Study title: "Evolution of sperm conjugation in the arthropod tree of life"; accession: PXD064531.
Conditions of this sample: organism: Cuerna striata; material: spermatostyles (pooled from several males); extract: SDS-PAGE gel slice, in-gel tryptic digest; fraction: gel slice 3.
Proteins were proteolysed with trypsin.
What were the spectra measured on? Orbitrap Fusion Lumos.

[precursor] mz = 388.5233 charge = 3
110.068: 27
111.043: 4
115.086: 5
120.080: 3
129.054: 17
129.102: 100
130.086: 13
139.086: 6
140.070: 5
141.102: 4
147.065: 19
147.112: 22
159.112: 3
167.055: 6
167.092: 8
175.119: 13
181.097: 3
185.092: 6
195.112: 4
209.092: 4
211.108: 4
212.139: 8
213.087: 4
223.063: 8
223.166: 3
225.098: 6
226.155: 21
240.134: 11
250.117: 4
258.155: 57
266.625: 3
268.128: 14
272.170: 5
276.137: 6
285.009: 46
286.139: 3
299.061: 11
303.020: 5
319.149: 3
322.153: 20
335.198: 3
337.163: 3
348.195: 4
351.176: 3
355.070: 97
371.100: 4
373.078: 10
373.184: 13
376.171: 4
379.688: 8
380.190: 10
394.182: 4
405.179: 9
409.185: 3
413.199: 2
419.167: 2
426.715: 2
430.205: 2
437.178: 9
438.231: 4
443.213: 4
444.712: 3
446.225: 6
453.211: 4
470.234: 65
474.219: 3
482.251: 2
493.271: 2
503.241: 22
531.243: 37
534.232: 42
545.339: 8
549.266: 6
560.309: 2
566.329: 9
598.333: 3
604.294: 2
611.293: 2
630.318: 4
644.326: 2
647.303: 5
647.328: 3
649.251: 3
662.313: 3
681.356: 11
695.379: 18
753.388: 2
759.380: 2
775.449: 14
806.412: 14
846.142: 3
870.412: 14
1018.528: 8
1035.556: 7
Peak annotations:
mz,ion
175.119,y1 +R
322.153,y2 +M[Oxidation]
437.178,y3 +D
534.232,y4 +P
759.380,y6 +PK
380.190,y6^2
444.712,y7^2 +E
276.137,b2 +M[Oxidation]K
405.179,b3 +E
258.155,y2-CH4SO
373.184,y3-CH4SO
419.167,y3-H2O
470.234,y4-CH4SO
695.379,y6-CH4SO
348.195,y6-CH4SO^2
870.412,y7-H2O
212.139,b2-CH4SO
438.231,b4-CH4SO
566.329,b5-CH4SO
Peptide candidates:
#1 M[Oxidation]KEPKPDM[Oxidation]R 90%
Modifications: oxidation on M1 and oxidation on M8
Monoisotopic mass: 1162.5475 Da
Intensity explained: 30%
Source protein: Uncharacterized protein (g.18179, A0A1B6FYU9)
Measured neutral mass: 1162.548 Da
Stretches of unproven order: M1-K2, P4-K5